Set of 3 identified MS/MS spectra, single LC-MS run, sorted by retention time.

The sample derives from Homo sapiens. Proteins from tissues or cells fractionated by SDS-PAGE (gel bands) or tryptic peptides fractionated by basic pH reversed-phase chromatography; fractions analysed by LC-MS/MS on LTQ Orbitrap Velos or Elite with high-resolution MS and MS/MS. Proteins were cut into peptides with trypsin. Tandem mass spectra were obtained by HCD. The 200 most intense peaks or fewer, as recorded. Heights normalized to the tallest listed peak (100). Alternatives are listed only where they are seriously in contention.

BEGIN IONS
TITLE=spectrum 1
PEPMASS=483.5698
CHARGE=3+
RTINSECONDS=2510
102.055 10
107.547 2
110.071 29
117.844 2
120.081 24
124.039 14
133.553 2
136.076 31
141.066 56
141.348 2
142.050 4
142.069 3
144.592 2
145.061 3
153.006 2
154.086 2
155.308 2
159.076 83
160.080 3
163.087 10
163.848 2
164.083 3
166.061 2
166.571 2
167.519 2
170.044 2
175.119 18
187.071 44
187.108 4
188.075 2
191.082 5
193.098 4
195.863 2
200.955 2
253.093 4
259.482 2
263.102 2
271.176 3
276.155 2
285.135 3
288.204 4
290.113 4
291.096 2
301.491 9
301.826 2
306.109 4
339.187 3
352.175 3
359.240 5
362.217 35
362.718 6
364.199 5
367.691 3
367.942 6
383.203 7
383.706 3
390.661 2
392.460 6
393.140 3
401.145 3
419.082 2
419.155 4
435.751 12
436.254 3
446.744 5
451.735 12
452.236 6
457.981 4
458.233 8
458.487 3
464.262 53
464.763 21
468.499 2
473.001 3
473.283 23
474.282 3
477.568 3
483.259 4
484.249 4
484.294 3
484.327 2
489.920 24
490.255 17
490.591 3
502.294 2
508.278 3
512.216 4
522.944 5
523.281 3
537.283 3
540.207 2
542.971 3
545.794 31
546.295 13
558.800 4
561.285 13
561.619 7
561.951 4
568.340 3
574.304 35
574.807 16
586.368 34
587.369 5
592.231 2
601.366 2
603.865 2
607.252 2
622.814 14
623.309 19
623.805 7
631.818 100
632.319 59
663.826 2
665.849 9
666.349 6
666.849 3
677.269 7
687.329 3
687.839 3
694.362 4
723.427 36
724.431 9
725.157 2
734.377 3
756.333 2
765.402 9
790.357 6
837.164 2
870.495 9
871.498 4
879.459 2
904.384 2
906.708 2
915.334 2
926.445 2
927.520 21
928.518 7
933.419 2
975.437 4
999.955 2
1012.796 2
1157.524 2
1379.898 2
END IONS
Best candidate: GEN[Deamidated]GYGFHLNAIR (very strong)
Fragment annotation: 102.055 E immonium | 110.071 H immonium | 120.081 F immonium | 136.076 Y immonium | 159.076 a2 | 160.080 a2 isotope | 175.119 y1 | 187.071 b2 | 188.075 b2 isotope | 271.176 y2-NH3 | 285.135 int FH | 288.204 y2 | 359.240 y3 | 362.217 y6 2+ | 362.718 y6 2+ isotope | 383.203 y10 3+ | 393.140 int N[Deamidated]GYG | 435.751 y7 2+ | 436.254 y7 2+ isotope | 464.262 y8 2+ | 464.763 y8 2+ isotope | 473.283 y4 | 474.282 y4 isotope | 477.568 prec-H2O 3+ | 537.283 y9-NH3 2+ | 545.794 y9 2+ | 546.295 y9 2+ isotope | 574.304 y10 2+ | 574.807 y10 2+ isotope | 586.368 y5 | 587.369 y5 isotope | 623.309 y11-NH3 2+ | 623.805 y11-NH3 2+ isotope | 631.818 y11 2+ | 632.319 y11 2+ isotope | 687.329 y12-H2O 2+ | 723.427 y6 | 724.431 y6 isotope | 870.495 y7 | 871.498 y7 isotope | 927.520 y8 | 928.518 y8 isotope

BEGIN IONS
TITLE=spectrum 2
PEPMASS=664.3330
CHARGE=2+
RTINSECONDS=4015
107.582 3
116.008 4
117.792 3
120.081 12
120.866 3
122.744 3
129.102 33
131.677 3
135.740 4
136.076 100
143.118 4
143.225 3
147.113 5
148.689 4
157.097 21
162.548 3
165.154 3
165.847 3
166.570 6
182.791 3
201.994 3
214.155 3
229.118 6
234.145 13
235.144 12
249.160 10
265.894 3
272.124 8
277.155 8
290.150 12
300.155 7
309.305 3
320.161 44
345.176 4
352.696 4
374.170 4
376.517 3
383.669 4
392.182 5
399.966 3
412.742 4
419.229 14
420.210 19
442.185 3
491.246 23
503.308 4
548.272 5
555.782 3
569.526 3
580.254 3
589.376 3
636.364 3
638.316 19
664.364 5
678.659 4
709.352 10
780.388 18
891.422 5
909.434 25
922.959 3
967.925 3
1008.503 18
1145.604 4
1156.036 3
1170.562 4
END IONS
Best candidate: [Carbamyl]-LYVEAAFAGESK (very strong)
Species: Homo sapiens
Fragment annotation: 120.081 F immonium | 129.102 a1 | 136.076 Y immonium | 147.113 y1 | 157.097 b1 | 229.118 int VE | 234.145 y2 | 272.124 int EAA | 290.150 int AAF | 300.155 int VEA | 320.161 b2 | 345.176 y3-H2O | 374.170 int YVE-H2O | 392.182 int YVE | 419.229 b3 | 420.210 y4 | 491.246 y5 | 548.272 b4 | 638.316 y6 | 709.352 y7 | 780.388 y8 | 891.422 y9-H2O | 909.434 y9 | 1008.503 y10

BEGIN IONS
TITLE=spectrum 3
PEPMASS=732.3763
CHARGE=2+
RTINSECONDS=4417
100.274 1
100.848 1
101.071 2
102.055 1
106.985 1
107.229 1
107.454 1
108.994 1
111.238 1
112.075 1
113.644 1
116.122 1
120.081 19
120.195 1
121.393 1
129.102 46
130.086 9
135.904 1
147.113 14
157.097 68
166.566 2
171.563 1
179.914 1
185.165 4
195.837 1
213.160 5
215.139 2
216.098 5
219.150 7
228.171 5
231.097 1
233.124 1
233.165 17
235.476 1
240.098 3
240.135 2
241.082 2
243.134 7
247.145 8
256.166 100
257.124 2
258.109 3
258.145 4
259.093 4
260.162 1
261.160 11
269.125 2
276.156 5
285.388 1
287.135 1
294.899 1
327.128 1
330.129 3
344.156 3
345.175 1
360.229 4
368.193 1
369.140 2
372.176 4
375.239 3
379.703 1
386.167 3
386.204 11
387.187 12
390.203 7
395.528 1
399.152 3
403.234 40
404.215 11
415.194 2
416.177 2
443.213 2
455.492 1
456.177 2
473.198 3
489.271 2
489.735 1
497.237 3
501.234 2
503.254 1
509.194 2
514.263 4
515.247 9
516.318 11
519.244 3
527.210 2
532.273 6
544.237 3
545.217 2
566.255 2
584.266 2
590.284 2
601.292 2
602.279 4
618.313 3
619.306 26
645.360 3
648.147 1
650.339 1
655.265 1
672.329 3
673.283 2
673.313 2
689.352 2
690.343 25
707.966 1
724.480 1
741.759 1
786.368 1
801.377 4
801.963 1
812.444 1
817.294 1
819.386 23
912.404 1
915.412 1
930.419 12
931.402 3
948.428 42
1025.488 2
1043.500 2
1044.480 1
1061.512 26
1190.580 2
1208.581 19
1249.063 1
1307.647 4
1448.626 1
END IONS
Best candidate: [Carbamyl]-IVFLEEASQQEK (very strong)
Species: Homo sapiens
Fragment annotation: 101.071 Q immonium | 102.055 E immonium | 120.081 F immonium | 129.102 a1 | 130.086 y1-NH3 | 147.113 y1 | 157.097 b1 | 215.139 int LE-CO | 216.098 int SQ | 219.150 int VF-CO | 228.171 a2 | 231.097 int EE-CO | 233.165 int FL-CO | 240.098 int QE-H2O | 241.082 int EE-H2O | 243.134 int LE | 247.145 int VF | 256.166 b2 | 257.124 int QQ | 258.109 int QE | 258.145 y2-H2O | 259.093 int EE | 261.160 int FL | 269.125 int ASQ-H2O | 276.156 y2 | 287.135 int ASQ | 330.129 int EEA | 344.156 int SQQ | 360.229 int VFL | 372.176 int LEE | 375.239 a3 | 386.167 int QQE | 386.204 y3-H2O | 387.187 y3-NH3 | 390.203 int FLE | 403.234 b3 | 404.215 y3 | 415.194 int ASQQ | 416.177 int EASQ | 443.213 int LEEA | 473.198 int SQQE | 489.271 int VFLE | 514.263 y4-H2O | 515.247 y4-NH3 | 516.318 b4 | 519.244 int FLEE | 532.273 y4 | 601.292 y5-H2O | 602.279 y5-NH3 | 619.306 y5 | 645.360 b5 | 672.329 y6-H2O | 673.313 y6-NH3 | 690.343 y6 | 801.377 y7-H2O | 819.386 y7 | 930.419 y8-H2O | 931.402 y8-NH3 | 948.428 y8 | 1043.500 b9-NH3 | 1044.480 y9-NH3 | 1061.512 y9 | 1190.580 y10-H2O | 1208.581 y10 | 1307.647 y11